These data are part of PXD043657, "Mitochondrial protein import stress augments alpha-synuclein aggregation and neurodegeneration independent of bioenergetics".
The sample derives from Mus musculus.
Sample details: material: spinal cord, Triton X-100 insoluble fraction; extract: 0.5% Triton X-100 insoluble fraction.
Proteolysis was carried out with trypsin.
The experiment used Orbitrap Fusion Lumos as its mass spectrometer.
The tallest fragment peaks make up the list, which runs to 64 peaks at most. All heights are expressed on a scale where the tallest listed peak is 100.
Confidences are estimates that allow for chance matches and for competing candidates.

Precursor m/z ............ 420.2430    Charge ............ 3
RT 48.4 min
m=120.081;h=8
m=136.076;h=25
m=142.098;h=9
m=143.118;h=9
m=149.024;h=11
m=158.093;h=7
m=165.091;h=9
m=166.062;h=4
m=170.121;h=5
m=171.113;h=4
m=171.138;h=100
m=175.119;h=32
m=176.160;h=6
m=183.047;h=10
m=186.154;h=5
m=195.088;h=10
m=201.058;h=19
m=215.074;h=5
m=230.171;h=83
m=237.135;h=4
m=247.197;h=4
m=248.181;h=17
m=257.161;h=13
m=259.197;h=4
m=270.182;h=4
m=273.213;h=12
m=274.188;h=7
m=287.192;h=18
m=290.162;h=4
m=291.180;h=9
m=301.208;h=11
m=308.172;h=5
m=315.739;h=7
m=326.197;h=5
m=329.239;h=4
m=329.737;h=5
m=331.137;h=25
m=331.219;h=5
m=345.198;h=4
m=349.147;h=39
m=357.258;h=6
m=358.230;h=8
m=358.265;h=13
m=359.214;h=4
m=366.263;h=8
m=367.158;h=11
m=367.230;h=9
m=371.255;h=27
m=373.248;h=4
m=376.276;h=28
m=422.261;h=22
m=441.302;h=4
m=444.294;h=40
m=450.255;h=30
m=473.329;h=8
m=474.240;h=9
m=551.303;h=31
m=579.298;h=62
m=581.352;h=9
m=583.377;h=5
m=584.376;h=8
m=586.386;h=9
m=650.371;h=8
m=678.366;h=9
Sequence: (tmt)-GYEVHGIVR
How sure: high
Close rivals: n/a
Mods: a TMT 6/10/11-plex tag on the N-terminus
Formula: C54[13C]4H92N15[15N]O15
Error: +3.1 ppm
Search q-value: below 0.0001
Protein match: GDP-mannose 4,6 dehydratase (Gmds, Q8K0C9)
Marked peaks: 175.119 -> y1 | 274.188 -> y2 | 444.294 -> y4 | 581.352 -> y5 | 291.180 -> y5^2+ | 287.192 -> b1 | 450.255 -> b2 | 579.298 -> b3 | 678.366 -> b4 | 158.093 -> y1-NH3 | 257.161 -> y2-NH3 | 259.197 -> a1 | 422.261 -> a2 | 551.303 -> a3 | 650.371 -> a4 | 270.182 -> internal GIV | 308.172 -> internal HGI | 136.076 -> Y immonium | 230.171 -> whole tag